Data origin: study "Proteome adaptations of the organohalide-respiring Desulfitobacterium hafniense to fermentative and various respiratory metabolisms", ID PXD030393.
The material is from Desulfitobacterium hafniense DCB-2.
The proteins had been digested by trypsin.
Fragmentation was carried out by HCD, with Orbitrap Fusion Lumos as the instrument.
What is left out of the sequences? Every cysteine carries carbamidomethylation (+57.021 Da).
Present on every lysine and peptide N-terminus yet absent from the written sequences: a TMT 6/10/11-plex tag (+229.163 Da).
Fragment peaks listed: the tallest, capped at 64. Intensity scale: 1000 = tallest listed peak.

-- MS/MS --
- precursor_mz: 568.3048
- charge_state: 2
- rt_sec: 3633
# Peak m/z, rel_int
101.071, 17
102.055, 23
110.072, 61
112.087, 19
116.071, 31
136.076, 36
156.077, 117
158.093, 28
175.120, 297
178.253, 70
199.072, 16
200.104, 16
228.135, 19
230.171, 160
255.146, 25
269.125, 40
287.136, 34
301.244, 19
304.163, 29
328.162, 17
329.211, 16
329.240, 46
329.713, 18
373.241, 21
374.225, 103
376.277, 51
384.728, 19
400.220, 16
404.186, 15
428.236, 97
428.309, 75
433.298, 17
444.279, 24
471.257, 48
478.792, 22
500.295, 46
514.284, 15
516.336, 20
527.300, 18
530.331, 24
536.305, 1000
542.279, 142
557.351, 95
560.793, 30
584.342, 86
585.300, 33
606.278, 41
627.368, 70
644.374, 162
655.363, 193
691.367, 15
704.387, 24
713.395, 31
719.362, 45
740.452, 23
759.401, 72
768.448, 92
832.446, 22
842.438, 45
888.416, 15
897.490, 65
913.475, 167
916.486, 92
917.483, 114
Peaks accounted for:
mz,ion
175.120,y1 +R
304.163,y2 +E
530.331,y4 +LI
644.374,y5 +N
759.401,y6 +D
606.278,b3 +M[Oxidation]DN
719.362,b4 +L
832.446,b5 +I
158.093,y1-NH3
287.136,y2-NH3
400.220,y3-NH3
428.236,b2-CH4SO
542.279,b3-CH4SO
655.363,b4-CH4SO
768.448,b5-CH4SO
897.490,b6-CH4SO
691.367,a4
536.305,parent-CH4SO^2
102.055,imm E
112.087,imm R-NH3
230.171,tag ion
Ranking:
  M[Oxidation]DNLIER, probability 99%
Molecular formula: C44[13C]4H83N12[15N]O16S; Monoisotopic mass: 1134.5906 Da; Backbone bonds with an ion: 6 of 6; Taxon: Desulfitobacterium hafniense; Neutral mass: 1134.595 Da; Order taken from the database: none